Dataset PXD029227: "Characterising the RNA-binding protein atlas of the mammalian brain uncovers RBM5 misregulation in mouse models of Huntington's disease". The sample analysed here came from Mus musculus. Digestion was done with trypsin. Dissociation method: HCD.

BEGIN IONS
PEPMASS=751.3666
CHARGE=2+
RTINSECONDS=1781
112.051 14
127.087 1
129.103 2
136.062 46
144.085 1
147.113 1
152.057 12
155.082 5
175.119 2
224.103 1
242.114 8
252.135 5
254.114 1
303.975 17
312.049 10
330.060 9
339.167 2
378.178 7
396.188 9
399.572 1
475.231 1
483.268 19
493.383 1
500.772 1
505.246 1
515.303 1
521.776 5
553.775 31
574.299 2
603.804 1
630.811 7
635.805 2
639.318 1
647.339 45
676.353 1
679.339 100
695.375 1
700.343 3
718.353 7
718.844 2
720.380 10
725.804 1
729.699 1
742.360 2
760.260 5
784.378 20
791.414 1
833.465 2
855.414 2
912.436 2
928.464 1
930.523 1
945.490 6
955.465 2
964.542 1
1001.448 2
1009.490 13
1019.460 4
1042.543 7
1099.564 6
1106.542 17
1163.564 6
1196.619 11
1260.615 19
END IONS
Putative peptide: SGPPGPPGAPGM[+15.9949]PPGGR - confident
Calculated monoisotopic mass: 1500.7143 Da; Share of listed intensity explained: 73%; Bond coverage: 10 of 16; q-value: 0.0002; Source protein: Far upstream element-binding protein 2 (Khsrp, Q3U0V1); Taxon: Mus musculus; Residues whose order the peaks leave open: S1-G2, P10-M12, P13-G16
Fragment annotation:
- internal-GP-CO, 127.09
- internal-GP, 155.08
- y1, 175.12
- b3-H2O, 224.10
- b3, 242.11
- internal-GPP, 252.14
- b4, 339.17
- b5-H2O, 378.18
- b5, 396.19
- b6-H2O, 475.23
- y5, 483.27
- y11++, 505.25
- y12-CH4SO++, 521.78
- y12++, 553.78
- y14++, 630.81
- y15-CH4SO++, 647.34
- y15++, 679.34
- b9-H2O, 700.34
- b9, 718.35
- y8-CH4SO, 720.38
- precursor-H2O++, 742.36
- y8, 784.38
- y9-CH4SO, 791.41
- y9, 855.41
- y10, 912.44
- y11-CH4SO, 945.49
- b12-CH4SO, 955.47
- b12-H2O, 1001.45
- y11, 1009.49
- b12, 1019.46
- y12-CH4SO, 1042.54
- y13-CH4SO, 1099.56
- y12, 1106.54
- y13, 1163.56
- y14-CH4SO, 1196.62
- y14, 1260.62